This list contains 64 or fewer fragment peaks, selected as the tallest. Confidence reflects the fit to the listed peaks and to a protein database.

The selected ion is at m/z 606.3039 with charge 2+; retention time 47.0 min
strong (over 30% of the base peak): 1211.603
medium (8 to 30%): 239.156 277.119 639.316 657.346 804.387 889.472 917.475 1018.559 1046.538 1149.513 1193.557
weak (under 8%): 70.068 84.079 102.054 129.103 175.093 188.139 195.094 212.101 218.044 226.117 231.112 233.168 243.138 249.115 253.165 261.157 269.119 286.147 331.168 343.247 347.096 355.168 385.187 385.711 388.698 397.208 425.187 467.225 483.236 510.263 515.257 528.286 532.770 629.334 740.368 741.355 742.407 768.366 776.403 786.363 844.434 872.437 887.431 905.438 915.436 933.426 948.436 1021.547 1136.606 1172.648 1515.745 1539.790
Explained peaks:
84.079,Imm-K-NH3
102.054,Imm-E
269.119,b2-NH3
277.119,y2-H2O
286.147,b2
510.263,b4-H2O
515.257,b8-NH3^2
528.286,b4
629.334,a5
639.316,b5-H2O
657.346,b5
776.403,a6
786.363,b6-H2O
804.387,b6
889.472,a7
917.475,b7
1046.538,b8
1211.603,prec
Call: RENKEFLEF 99%
PTMs: none | Share of listed intensity explained: 54% | Cleavages seen: 6 of 8 | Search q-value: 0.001 | Protein: Protein NipSnap homolog 2 (NIPSNAP2, O75323) | Protein's organism: Homo sapiens | Order not fixed by the main ion series: R1-E2, N3-K4

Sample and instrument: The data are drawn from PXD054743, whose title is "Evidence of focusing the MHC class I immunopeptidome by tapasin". Source species: Homo sapiens. Experimental condition: strain: LCL 721.220; material: B-lymphoblast cell line; genotype: HLA-B*44:05 W147A mutant with tapasin; extract: MHC class I immunoaffinity purified peptides, acid eluted; fraction: 3. The experiment did not involve protease digestion of the sample. Instrument of acquisition: TripleTOF 5600.